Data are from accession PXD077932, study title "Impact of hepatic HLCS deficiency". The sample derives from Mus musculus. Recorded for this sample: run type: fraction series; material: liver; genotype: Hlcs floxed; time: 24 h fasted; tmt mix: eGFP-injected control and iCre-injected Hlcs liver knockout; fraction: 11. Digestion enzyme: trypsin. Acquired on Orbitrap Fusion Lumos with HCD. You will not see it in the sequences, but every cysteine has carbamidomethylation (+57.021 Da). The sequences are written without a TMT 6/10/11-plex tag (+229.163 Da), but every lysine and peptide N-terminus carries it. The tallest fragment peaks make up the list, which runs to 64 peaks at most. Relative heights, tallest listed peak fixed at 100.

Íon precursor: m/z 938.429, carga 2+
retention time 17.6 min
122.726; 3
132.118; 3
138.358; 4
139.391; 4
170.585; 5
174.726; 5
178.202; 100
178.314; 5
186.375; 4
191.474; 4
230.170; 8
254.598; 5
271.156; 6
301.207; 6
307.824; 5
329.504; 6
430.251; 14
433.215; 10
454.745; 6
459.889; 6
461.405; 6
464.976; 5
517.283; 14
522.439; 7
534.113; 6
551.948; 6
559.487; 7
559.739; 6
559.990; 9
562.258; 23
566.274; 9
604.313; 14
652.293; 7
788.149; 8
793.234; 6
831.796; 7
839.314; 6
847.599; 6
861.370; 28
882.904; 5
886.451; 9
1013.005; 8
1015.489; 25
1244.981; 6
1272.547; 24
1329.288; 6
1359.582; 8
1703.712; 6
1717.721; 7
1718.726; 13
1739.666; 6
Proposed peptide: AESSPNAEPSDEGNSR [very strong]
Modified residues: only the fixed ones
Chemical formula: C71[13C]4H119N22[15N]O33
Monoisotopic mass: 1874.8445 Da
Share of listed intensity explained: 36%
Backbone bonds with an ion: 8 of 15
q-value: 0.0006
Protein: SPARC-like protein 1 (Sparcl1, P70663)
Location: 397-412
Taxon: Mus musculus
Measured neutral mass: 1874.843 Da
Order not fixed by the main ion series: P5-A7, P9-D11, G13-R16
Fragment ions: 230.170 [whole tag] | 301.207 [b(1)] | 430.251 [b(2)] | 433.215 [y(4)] | 517.283 [b(3)] | 562.258 [y(5)] | 604.313 [b(4)] | 861.370 [y(8)] | 886.451 [b(7)] | 1015.489 [b(8)] | 1272.547 [y(12)] | 1359.582 [y(13)]